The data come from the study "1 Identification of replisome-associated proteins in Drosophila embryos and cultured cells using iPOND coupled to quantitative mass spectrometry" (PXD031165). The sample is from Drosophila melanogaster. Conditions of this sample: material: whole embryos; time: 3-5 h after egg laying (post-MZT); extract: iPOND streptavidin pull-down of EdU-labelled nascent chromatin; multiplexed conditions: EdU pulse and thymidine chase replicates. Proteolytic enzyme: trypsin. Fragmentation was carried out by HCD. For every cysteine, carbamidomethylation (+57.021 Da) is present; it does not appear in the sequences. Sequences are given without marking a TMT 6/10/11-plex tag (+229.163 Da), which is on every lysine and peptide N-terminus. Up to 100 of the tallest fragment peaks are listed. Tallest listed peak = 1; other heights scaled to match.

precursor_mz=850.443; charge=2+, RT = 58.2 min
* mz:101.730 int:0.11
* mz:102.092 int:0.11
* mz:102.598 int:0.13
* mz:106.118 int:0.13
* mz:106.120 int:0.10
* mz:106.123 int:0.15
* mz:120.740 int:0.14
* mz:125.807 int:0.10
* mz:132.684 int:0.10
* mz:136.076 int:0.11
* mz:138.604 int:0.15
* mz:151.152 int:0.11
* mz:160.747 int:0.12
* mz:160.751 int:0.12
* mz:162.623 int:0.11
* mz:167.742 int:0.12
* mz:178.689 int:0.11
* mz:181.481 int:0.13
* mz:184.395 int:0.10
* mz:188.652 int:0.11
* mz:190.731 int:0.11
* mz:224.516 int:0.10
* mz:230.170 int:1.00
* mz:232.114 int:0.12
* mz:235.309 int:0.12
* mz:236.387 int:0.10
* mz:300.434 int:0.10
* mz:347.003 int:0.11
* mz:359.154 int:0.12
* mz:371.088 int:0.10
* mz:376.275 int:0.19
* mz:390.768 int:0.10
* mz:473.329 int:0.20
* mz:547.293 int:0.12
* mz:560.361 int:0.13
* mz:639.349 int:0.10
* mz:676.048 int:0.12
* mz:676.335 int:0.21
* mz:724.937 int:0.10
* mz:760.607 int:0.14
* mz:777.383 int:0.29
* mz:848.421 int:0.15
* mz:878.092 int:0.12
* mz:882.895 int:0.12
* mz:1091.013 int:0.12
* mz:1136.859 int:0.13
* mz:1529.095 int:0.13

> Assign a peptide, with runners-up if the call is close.
STEETAYESPK
Confidence in the match: confident

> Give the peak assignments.
y1 (376.28), y2 (473.33), y3 (560.36), b3 (547.29), b4 (676.34), b5 (777.38), b6 (848.42), Y immonium (136.08), whole tag (230.17)

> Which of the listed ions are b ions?
b3, b4, b5 and b6.

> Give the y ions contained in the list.
y1, y2 and y3.

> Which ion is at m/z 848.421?
m/z 848.421 is assigned as b6, that is, the first 6 residues (STEETA), charge 1+.